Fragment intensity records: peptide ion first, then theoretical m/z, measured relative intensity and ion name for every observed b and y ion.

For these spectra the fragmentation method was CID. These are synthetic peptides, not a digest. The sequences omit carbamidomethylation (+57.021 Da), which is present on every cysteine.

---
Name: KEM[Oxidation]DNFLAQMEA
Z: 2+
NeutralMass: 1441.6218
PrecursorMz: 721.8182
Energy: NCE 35
mzs: [219.098, 350.138, 405.180, 478.197, 483.223, 520.207, 547.253, 549.234, 612.773, 634.250, 662.318, 677.294, 781.319, 809.386, 894.403, 923.429, 965.440, 1093.498, 1185.491, 1224.539, 1314.534]
intensities: [20, 190, 20, 180, 50, 40, 130, 210, 260, 60, 130, 1000, 160, 60, 500, 20, 500, 570, 10, 280, 30]
ion: ["y2", "y3", "b3", "y4", "b8++", "b4", "b9++", "y5", "b10++", "b5", "y6", "b11++", "b6", "y7", "b7", "y8", "b8", "b9", "y10", "b10", "y11"]

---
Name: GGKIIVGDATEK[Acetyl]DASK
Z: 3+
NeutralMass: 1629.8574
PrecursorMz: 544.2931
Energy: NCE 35
mzs: [234.145, 243.145, 295.661, 305.182, 356.229, 360.182, 370.719, 406.237, 410.706, 420.209, 446.225, 456.761, 469.313, 503.738, 521.282, 532.249, 568.382, 581.783, 590.314, 606.335, 625.403, 638.325, 663.849, 694.867, 699.367, 719.357, 740.430, 742.883, 758.914, 811.467, 820.405, 891.442, 912.515]
intensities: [60, 30, 20, 40, 50, 50, 30, 100, 180, 110, 40, 140, 100, 30, 170, 1000, 150, 40, 260, 90, 20, 10, 50, 20, 170, 280, 80, 180, 10, 100, 170, 10, 30]
ion: ["y2", "b3", "y5++", "y3", "b4", "y6++", "b8++", "b9++", "y7++", "y4", "y8++", "b10++", "b5", "y9++", "b11++", "y10++", "b6", "y11++", "y5", "b12++", "b7", "y12++", "b13++", "y13++", "b14++", "y6", "b8", "b15++", "y14++", "b9", "y7", "y8", "b10"]

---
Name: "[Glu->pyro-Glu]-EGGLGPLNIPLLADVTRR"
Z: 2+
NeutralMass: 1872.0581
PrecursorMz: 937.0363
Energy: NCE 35
mzs: [331.220, 339.166, 396.188, 432.268, 493.241, 520.814, 531.336, 577.356, 606.325, 634.378, 646.363, 690.920, 717.400, 720.367, 739.446, 767.957, 824.499, 830.484, 833.452, 849.981, 853.010, 1040.621, 1153.705, 1156.672, 1267.748, 1698.954]
intensities: [10, 60, 430, 20, 190, 160, 560, 100, 230, 50, 70, 10, 50, 100, 190, 210, 110, 40, 1000, 40, 150, 210, 40, 10, 30, 110]
ion: ["y2", "b4", "b5", "y3", "b6", "y9++", "y4", "y10++", "b7", "y11++", "y5", "y12++", "y6", "b8", "y13++", "y14++", "y15++", "y7", "b9", "b17++", "y16++", "y9", "y10", "b12", "y11", "b17"]

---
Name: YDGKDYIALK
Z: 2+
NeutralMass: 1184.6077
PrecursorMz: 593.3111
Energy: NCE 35
mzs: [260.197, 279.098, 331.234, 336.119, 425.755, 428.198, 444.318, 454.266, 463.716, 464.214, 511.779, 520.258, 579.241, 607.381, 722.408, 742.304, 850.503, 855.388, 907.525, 926.425, 1022.552, 1039.510]
intensities: [50, 60, 80, 20, 30, 60, 40, 1000, 40, 40, 200, 30, 120, 170, 400, 60, 40, 90, 260, 130, 70, 170]
ion: ["y2", "b2", "y3", "b3", "y7++", "b7++", "y4", "y8++", "b8++", "b4", "y9++", "b9++", "b5", "y5", "y6", "b6", "y7", "b7", "y8", "b8", "y9", "b9"]

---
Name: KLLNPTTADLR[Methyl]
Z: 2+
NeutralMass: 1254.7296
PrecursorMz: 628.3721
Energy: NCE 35
mzs: [189.135, 242.186, 302.219, 355.270, 394.219, 417.246, 451.241, 469.313, 488.283, 564.325, 589.330, 690.378, 768.461, 787.431, 839.499, 901.474, 954.525, 1014.558, 1067.609, 1127.642]
intensities: [20, 20, 810, 40, 20, 10, 10, 30, 10, 10, 20, 30, 10, 510, 10, 210, 1000, 190, 20, 70]
ion: ["y1", "b2", "y2", "b3", "y7++", "y3", "y8++", "b4", "y4", "y10++", "y5", "y6", "b7", "y7", "b8", "y8", "b9", "y9", "b10", "y10"]

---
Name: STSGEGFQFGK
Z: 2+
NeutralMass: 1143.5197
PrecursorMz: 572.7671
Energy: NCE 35
mzs: [189.087, 204.134, 276.119, 333.140, 351.203, 406.701, 435.211, 462.183, 479.261, 519.205, 529.251, 626.330, 666.273, 683.351, 794.332, 812.394, 869.415, 941.400, 956.447, 998.421]
intensities: [127, 99, 14, 28, 338, 28, 28, 183, 972, 56, 99, 169, 70, 859, 127, 169, 352, 141, 1000, 42]
ion: ["b2", "y2", "b3", "b4", "y3", "y7++", "y8++", "b5", "y4", "b6", "y10++", "y5", "b7", "y6", "b8", "y7", "y8", "b9", "y9", "b10"]

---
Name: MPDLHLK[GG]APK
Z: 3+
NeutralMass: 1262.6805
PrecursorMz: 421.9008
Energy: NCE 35
mzs: [297.639, 335.716, 344.127, 404.245, 460.787, 510.768, 518.301, 557.341, 559.295, 566.827, 594.270]
intensities: [10, 10, 10, 20, 60, 10, 40, 30, 10, 1000, 20]
ion: ["b5++", "y5++", "b3", "y6++", "y7++", "b8++", "y8++", "y4", "b9++", "y9++", "b5"]

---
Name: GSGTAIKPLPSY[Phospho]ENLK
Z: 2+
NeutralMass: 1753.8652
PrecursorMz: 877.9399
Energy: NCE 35
mzs: [356.703, 374.167, 487.251, 503.282, 570.770, 615.346, 634.818, 691.324, 712.399, 726.879, 746.312, 748.345, 777.402, 804.887, 805.913, 825.483, 833.344, 849.429, 930.397, 1009.568, 1043.481, 1140.534, 1252.597, 1268.629, 1381.713, 1495.683, 1608.767]
intensities: [10, 50, 80, 10, 10, 40, 160, 50, 20, 40, 20, 30, 30, 70, 130, 170, 50, 20, 300, 30, 60, 1000, 30, 210, 70, 40, 50]
ion: ["b8++", "b5", "b6", "y4", "y9++", "b7", "y10++", "b13++", "b8", "y12++", "y5", "b14++", "y13++", "b15++", "y14++", "b9", "y6", "y15++", "y7", "b11", "y8", "y9", "b12", "y10", "y11", "b14", "b15"]

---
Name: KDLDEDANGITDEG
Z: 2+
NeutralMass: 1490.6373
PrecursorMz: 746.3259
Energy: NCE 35
mzs: [320.109, 357.213, 421.157, 472.240, 479.709, 534.241, 536.251, 586.775, 591.262, 601.283, 644.289, 705.305, 708.810, 716.310, 776.342, 787.347, 891.369, 901.390, 958.411, 1020.412, 1071.495, 1135.439, 1172.543, 1248.523, 1287.570]
intensities: [50, 40, 290, 60, 10, 40, 40, 50, 100, 150, 130, 150, 770, 130, 70, 190, 100, 230, 80, 40, 1000, 50, 230, 10, 120]
ion: ["y3", "b3", "y4", "b4", "b9++", "y5", "b10++", "b11++", "y6", "b5", "b12++", "y7", "b13++", "b6", "y8", "b7", "y9", "b8", "b9", "y10", "b10", "y11", "b11", "y12", "b12"]